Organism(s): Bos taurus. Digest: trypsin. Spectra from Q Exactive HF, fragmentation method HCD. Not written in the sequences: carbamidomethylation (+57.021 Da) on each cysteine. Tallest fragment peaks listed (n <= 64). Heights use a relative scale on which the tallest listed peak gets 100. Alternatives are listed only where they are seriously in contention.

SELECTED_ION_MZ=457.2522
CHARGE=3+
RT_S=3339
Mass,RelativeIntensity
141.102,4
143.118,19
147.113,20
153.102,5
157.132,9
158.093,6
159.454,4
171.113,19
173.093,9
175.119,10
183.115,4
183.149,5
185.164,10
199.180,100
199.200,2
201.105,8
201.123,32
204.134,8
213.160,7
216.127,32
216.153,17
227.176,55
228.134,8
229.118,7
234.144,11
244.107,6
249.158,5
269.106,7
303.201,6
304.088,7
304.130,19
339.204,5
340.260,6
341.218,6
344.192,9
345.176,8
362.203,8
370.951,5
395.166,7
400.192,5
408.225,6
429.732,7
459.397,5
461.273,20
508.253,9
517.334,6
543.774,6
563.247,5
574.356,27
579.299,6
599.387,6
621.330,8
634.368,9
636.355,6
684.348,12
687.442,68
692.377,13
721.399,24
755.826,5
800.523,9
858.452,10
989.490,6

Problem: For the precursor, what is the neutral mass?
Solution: Take the m/z, subtract 1.00728, multiply what remains by 3, and you get 1368.735 Da.

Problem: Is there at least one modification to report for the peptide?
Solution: Negative.

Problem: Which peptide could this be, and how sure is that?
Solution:
- VALPMHSFAQLR, firm, 99%

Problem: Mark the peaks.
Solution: a2 at 143.118 | b2-H2O at 153.102 | y1-NH3 at 158.093 | b2 at 171.113 | y1 at 175.119 | y7(2+) at 429.732 | y9(2+) at 543.774 | y5 at 634.368 | y6 at 721.399 | y7 at 858.452 | y8 at 989.490
Likely also present: LLLLVQSK (2+, m/z 457.31): y1 at 147.113 | b2 at 227.176 | y2 at 234.144 | b3 at 340.260 | y3 at 362.203 | y4 at 461.273 | y5 at 574.356 | y6 at 687.442 | y7 at 800.523